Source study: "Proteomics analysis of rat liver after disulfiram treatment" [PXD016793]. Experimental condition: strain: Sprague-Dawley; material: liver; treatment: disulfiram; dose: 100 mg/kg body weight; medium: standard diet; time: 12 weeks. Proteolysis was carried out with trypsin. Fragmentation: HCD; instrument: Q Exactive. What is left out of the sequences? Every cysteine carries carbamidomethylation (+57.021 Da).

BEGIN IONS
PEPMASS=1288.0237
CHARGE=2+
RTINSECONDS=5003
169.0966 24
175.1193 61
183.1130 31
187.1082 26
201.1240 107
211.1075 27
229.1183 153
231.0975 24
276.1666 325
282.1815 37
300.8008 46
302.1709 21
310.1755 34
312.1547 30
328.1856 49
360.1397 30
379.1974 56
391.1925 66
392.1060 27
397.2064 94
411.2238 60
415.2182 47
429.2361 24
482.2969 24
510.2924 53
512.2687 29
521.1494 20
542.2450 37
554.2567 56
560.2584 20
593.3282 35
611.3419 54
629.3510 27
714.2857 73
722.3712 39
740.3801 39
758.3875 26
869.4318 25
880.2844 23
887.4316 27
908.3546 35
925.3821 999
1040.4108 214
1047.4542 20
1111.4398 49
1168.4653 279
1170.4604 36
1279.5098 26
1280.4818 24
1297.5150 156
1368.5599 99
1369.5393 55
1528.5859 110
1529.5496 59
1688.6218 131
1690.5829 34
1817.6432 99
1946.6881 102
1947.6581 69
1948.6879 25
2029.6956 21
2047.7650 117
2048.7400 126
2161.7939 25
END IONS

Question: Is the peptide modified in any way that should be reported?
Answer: The answer is no.

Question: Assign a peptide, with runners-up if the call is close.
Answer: EVVSLTEECCAEGADPNCYDTR
Posterior probability: 99%

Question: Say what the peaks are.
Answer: int(VS-H2O) at 169.0966; y1+ at 175.1193; int(VS) at 187.1082; a2+ at 201.1240; b2-H2O+ at 211.1075; b2+ at 229.1183; int(TE) at 231.0975; y2+ at 276.1666; int(SLT) at 302.1709; b3-H2O+ at 310.1755; b3+ at 328.1856; int(TEE) at 360.1397; y3+ at 391.1925; int(CCA) at 392.1060; b4-H2O+ at 397.2064; b4+ at 415.2182; b5-H2O+ at 510.2924; int(ECCA) at 521.1494; y4+ at 554.2567; b6-H2O+ at 611.3419; b6+ at 629.3510; y5+ at 714.2857; b7-H2O+ at 740.3801; b7+ at 758.3875; b8-H2O+ at 869.4318; b8+ at 887.4316; y7-NH3+ at 908.3546; y7+ at 925.3821; y8+ at 1040.4108; b9+ at 1047.4542; y9+ at 1111.4398; y10+ at 1168.4653; p-NH3++ at 1279.5098; y11-NH3+ at 1280.4818; y11+ at 1297.5150; y12+ at 1368.5599; y13+ at 1528.5859; y14+ at 1688.6218; y15+ at 1817.6432; y16+ at 1946.6881; y17+ at 2047.7650

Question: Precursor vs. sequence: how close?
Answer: We calculate m/z 1288.0227, so the error is +0.8 ppm.

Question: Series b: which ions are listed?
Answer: b2, b3, b4, b6, b7, b8 and b9.

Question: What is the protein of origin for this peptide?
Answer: Vitamin D-binding protein (Gc, P04276), residues 66 to 87.